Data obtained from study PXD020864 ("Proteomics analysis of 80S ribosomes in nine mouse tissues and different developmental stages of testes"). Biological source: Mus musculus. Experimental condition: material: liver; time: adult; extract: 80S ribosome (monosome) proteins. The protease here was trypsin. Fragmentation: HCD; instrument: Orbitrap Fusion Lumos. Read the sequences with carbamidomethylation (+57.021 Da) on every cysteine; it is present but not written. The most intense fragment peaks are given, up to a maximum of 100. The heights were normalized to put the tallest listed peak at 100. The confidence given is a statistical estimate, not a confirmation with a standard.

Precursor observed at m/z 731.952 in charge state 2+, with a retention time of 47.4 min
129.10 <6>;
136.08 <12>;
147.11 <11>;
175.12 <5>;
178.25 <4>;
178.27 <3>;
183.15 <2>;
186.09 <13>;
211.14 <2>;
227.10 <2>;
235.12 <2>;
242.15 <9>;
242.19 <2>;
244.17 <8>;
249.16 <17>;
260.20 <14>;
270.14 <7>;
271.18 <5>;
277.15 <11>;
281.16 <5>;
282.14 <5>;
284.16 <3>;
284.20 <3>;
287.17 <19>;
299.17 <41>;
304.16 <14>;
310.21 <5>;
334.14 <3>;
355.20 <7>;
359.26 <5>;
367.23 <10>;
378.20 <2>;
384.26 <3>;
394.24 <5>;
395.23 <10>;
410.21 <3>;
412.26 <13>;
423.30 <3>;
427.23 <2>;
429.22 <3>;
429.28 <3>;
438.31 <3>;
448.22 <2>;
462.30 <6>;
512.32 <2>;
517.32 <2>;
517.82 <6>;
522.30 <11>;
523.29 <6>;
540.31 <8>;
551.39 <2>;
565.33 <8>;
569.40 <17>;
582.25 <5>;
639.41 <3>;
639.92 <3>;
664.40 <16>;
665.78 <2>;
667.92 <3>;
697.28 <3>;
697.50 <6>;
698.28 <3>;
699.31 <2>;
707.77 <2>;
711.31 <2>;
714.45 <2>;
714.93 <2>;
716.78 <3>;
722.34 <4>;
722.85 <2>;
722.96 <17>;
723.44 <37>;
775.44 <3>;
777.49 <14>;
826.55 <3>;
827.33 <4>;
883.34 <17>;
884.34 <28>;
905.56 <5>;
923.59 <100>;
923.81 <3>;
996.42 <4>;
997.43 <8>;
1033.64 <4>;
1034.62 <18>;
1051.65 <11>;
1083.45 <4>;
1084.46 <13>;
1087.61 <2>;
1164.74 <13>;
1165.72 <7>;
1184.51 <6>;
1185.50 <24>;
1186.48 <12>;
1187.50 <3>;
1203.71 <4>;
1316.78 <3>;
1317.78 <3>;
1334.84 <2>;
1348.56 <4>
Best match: QGLLQPEKPIVLK, uncertain, 50% / QGILQPEKPIVLK, uncertain, 50%
Mass alone cannot separate the I and L versions.
Assigned peaks, taking the likeliest candidate: {"147.11": "y(1)", "260.20": "y(2)", "359.26": "y(3)", "569.40": "y(5)", "697.50": "y(6)", "923.59": "y(8)", "462.30": "y(8)^2+", "1051.65": "y(9)", "1164.74": "y(10)", "639.41": "y(11)^2+", "1334.84": "y(12)", "667.92": "y(12)^2+", "186.09": "b(2)", "299.17": "b(3)", "412.26": "b(4)", "540.31": "b(5)", "1203.71": "b(11)", "1316.78": "b(12)", "129.10": "y(1)-H2O", "1033.64": "y(9)-H2O", "1034.62": "y(9)-NH3", "517.32": "y(9)-H2O^2+", "517.82": "y(9)-NH3^2+", "281.16": "b(3)-H2O", "282.14": "b(3)-NH3", "394.24": "b(4)-H2O", "395.23": "b(4)-NH3", "522.30": "b(5)-H2O", "1087.61": "b(10)-NH3", "271.18": "a(3)", "384.26": "a(4)", "512.32": "a(5)", "723.44": "prec-NH3^2+", "183.15": "int. PI-CO", "211.14": "int. PI", "227.10": "int. PE", "242.15": "int. LQ", "284.20": "int. GLL", "310.21": "int. PIV", "355.20": "int. PEK", "423.30": "int. PIVL", "438.31": "int. KPIV", "565.33": "int. PEKPI", "664.40": "int. PEKPIV", "639.92": "y(11)^2+ 13C", "1317.78": "b(12) 13C"}
Looks chimeric with: IYTSIGEDYDER (2+), giving y(1) 175.12, b(2) 277.15, y(2) 304.16, y(4) 582.25, y(5) 697.28, y(7) 883.34, y(8) 996.42, y(9) 1083.45, y(10) 1184.51